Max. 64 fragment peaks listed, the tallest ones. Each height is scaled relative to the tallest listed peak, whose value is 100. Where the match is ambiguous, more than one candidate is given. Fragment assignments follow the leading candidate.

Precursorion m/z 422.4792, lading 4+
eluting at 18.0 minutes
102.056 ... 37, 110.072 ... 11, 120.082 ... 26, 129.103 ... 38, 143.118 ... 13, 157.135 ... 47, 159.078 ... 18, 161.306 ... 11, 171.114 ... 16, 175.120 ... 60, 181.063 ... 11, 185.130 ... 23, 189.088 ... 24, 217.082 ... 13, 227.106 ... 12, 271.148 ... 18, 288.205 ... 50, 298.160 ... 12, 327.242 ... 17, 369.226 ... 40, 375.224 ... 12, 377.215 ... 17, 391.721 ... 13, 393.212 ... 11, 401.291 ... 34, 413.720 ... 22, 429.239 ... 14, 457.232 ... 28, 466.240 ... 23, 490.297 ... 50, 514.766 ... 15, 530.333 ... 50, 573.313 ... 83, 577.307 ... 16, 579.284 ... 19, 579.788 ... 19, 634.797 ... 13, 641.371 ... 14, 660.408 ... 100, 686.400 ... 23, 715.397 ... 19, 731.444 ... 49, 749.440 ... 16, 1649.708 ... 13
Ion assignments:
102.06,Imm-E
175.12,y1
189.09,a2
217.08,b2
288.21,y2
401.29,y3
429.24,y7 2+
457.23,b8-H2O 2+
466.24,b8 2+
514.77,b9 2+
530.33,y4
579.28,b10 2+
579.79,b10 2+ M+1
634.80,b11-H2O 2+
641.37,y5-H2O
Call: SETRKPMTPEELLR - confident, 99%
Chemical formula: C71H123N21O24S; Precursor mass error: +6.3 ppm; Matched intensity: 35%; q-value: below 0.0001; Species: Acididesulfobacillus acetoxydans; Residues whose order the peaks leave open: S1-E2, T3-M7

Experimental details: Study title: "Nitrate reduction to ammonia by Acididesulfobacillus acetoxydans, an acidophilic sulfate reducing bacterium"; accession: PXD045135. The sample was prepared from Acididesulfobacillus acetoxydans. Sample details: strain: DSM 29876; material: cells; medium: anoxic basal medium with glycerol and yeast extract; time: mid-exponential phase; treatment: sulfate as electron acceptor (20 mM sulfate). Enzyme: trypsin. Instrument used: Orbitrap Exploris 480. Fragmentation used: HCD.